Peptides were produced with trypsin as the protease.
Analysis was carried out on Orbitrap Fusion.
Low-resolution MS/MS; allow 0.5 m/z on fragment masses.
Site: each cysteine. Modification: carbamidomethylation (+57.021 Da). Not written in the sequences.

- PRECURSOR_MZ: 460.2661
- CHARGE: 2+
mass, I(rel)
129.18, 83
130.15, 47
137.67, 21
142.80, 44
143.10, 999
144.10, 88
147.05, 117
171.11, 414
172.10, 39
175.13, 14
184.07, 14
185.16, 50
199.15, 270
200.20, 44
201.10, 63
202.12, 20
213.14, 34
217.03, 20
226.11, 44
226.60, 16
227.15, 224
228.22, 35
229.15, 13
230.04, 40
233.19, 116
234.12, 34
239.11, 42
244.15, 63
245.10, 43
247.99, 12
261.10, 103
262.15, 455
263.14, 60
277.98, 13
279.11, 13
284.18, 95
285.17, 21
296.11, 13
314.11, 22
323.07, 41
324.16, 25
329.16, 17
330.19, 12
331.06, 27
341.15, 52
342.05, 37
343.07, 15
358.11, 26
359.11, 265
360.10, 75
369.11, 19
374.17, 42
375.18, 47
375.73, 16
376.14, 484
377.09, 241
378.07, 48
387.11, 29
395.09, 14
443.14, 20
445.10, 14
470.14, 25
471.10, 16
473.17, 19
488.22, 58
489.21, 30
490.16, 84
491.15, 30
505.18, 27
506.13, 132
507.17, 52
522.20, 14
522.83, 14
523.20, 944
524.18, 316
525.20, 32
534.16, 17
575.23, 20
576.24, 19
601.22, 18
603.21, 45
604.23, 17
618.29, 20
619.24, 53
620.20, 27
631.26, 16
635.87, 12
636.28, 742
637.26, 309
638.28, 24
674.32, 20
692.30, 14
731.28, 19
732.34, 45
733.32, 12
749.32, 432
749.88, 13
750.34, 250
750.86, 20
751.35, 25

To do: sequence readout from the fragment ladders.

Precursor m/z 460.2661, charge 2+, neutral mass 918.518 Da.

Here is the y series, read from the C-terminus and starting from water plus a proton (19.018):
y1 147.05: +128.03 = K/Q
y2 262.15: +115.10 = D
y3 376.14: +113.99 = N
y4 523.20: +147.06 = F
y5 636.28: +113.08 = L/I
y6 749.32: +113.04 = L/I
From the last y ion up to MH+: 170.20 = maybe A + V, or G + L/I; order not shown

b series (read from the N-terminus; start 1.007, a proton):
b2 171.11: +170.10 = maybe A + V, or G + L/I; order not shown
b3 284.18: +113.07 = L/I

These singly charged ions give only part of the sequence: [170.10 Da]LLFND(K/Q). Read L as L or I.

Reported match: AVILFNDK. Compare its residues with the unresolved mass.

170.10: AV, 170.106 by calculation
Its calculated mass is 918.517 Da, and the precursor gives 918.518.

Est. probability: 0.99
Matched peaks: y1+ = 147.05; y2+ = 262.15; y3+ = 376.14; y4+ = 523.20; y5+ = 636.28; y6+ = 749.32; b2+ = 171.11; b3+ = 284.18; y3-H2O+ = 358.11; y3-NH3+ = 359.11; y4-H2O+ = 505.18; y4-NH3+ = 506.13; y5-H2O+ = 618.29; y5-NH3+ = 619.24; y6-NH3+ = 732.34; a2+ = 143.10; y3-NH3+ M+1 = 360.10; y4-NH3+ M+1 = 507.17; y4+ M+1 = 524.18; y5-NH3+ M+1 = 620.20; y5+ M+1 = 637.26; y6-NH3+ M+1 = 733.32